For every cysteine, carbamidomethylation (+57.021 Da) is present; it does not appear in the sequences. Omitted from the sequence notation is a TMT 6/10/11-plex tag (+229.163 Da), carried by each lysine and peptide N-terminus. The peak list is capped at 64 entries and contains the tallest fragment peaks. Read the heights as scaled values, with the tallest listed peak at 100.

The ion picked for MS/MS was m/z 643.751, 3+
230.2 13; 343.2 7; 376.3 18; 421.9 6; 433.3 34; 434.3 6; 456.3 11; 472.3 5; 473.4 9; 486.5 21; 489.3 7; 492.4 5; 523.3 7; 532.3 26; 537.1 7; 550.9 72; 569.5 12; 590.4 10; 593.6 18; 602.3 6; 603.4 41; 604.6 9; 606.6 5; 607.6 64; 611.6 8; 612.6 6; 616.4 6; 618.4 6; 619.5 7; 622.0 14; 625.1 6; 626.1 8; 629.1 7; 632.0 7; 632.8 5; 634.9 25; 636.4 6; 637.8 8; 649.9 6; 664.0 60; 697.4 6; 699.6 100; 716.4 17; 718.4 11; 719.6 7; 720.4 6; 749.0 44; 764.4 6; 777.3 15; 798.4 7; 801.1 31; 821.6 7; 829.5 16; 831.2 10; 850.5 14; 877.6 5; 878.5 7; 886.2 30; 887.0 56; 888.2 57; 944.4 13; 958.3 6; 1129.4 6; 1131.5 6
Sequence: VGVKEELLAVGK
Confidence in the match: confident
Other candidates: nothing close
Protein match: Proliferation marker protein Ki-67 (MKI67, P46013); Species: Homo sapiens
Annotated peaks: y1 (376.3); y2 (433.3); y3 (532.3); y4 (603.4); y5 (716.4); y6 (829.5); y11++ (801.1); b4++ (421.9); b5++ (486.5); b6++ (550.9); b7++ (607.6); b8++ (664.0); b9++ (699.6); b10++ (749.0); prec-H2O+++ (637.8); y2 iso1 (434.3); y4 iso1 (604.6)

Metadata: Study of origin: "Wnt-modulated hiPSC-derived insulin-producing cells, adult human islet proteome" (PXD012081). The specimen is from Homo sapiens. Experimental condition: run type: fraction series; material: hiPSC-derived pancreatic endocrine cells and adult pancreatic islets (mixed in TMT pool); extract: basic pH reversed-phase peptide fraction. Proteolysis: trypsin. These are CID spectra acquired on Orbitrap Fusion. Low-resolution MS/MS; allow 0.5 m/z on fragment masses.